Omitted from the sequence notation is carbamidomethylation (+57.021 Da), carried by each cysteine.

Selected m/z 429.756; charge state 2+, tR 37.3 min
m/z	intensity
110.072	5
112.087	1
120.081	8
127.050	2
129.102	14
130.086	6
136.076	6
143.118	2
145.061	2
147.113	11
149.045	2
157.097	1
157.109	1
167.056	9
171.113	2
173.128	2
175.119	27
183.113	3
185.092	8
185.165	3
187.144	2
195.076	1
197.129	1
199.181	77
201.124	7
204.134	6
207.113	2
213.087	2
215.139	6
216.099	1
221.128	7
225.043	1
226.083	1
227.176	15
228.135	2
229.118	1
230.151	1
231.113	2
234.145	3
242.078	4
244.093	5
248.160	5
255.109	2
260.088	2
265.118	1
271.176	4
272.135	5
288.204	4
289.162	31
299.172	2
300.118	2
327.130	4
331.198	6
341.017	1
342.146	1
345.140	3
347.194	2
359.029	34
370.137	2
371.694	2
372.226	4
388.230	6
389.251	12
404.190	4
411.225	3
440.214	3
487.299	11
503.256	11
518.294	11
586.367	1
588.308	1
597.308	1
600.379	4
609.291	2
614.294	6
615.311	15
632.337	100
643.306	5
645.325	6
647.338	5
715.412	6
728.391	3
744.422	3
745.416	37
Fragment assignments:
175.119: y_1 +R
288.204: y_2 +L
389.251: y_3 +T
518.294: y_4 +E
632.337: y_5 +N
745.416: y_6 +I
227.176: b_2 +II
157.109: y_1-H2O
271.176: y_2-NH3
372.226: y_3-NH3
615.311: y_5-NH3
728.391: y_6-NH3
199.181: a_2
187.144: int(TL-CO)
197.129: int(TL-H2O)
215.139: int(TL)
216.099: int(NE-CO)
226.083: int(NE-H2O)
228.135: int(IN)
244.093: int(NE)
327.130: int(NET-H2O)
345.140: int(NET)
112.087: imm. R-NH3
Peptide: IINETLR
Match probability: 0.98
Modified residues: none | Molecular formula: C37H67N11O12 | Theoretical neutral mass: 857.4971 Da | Explained intensity: 53% | Bonds covered: 6 of 6 | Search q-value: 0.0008 | Residues whose order the peaks leave open: none

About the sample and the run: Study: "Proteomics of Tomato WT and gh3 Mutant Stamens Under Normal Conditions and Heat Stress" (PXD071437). Species sampled: Solanum lycopersicum. Conditions of this sample: strain: Micro-Tom; material: stamens from 10 mm floral buds. Enzyme: trypsin. Data were collected on Q Exactive.